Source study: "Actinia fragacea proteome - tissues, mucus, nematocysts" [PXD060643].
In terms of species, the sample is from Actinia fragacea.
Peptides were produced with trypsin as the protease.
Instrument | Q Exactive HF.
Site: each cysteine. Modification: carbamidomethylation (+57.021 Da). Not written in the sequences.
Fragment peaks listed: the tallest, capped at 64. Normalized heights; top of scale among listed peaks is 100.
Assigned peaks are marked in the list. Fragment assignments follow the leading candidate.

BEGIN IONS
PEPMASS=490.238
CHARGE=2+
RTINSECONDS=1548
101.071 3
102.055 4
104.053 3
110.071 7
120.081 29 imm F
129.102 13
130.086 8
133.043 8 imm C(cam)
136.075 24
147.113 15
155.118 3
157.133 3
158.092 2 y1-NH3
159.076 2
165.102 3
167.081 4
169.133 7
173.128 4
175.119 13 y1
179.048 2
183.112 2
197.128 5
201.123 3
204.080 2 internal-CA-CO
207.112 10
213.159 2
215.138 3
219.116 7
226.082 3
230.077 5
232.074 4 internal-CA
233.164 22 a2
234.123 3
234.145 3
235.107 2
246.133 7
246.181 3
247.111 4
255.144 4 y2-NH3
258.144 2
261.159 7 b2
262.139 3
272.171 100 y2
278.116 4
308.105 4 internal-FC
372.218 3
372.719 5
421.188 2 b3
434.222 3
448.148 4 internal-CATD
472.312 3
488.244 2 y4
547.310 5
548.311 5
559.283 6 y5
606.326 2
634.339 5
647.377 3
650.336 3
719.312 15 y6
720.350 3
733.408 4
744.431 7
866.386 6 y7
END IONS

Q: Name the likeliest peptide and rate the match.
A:
#1 IFCATDPR, high

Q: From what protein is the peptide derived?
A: G protein-coupled receptor kinase (LOC116288429, A0A6P8H432, Actinia tenebrosa), residues 68 to 75.

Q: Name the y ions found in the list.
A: y1, y2, y4, y5, y6 and y7.